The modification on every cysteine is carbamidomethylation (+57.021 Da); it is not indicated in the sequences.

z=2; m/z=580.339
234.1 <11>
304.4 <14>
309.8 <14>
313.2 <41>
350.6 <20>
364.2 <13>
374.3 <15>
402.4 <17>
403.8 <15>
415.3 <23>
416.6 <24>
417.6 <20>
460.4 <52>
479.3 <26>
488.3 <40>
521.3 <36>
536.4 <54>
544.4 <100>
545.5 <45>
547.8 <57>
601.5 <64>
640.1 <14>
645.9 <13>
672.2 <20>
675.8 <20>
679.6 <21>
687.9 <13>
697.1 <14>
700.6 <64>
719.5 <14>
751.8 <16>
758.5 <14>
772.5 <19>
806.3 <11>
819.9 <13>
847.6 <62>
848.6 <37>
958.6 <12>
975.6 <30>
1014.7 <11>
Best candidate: (+26.02)-SAQFVLDLLK
Confidence in the match: 0.80
What each peak is: b3 = 313.2; y7-H2O++ = 415.3; b4 = 460.4; y8-H2O++ = 479.3; y4 = 488.3; y5 = 601.5; y6 = 700.6; y7 = 847.6; y7 iso1 = 848.6; y8-NH3 = 958.6; y8 = 975.6

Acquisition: Sample origin: Arabidopsis thaliana. Protease: trypsin. Instrument for these spectra: LTQ Orbitrap Velos. MS2 resolution: low (0.5 m/z tolerance).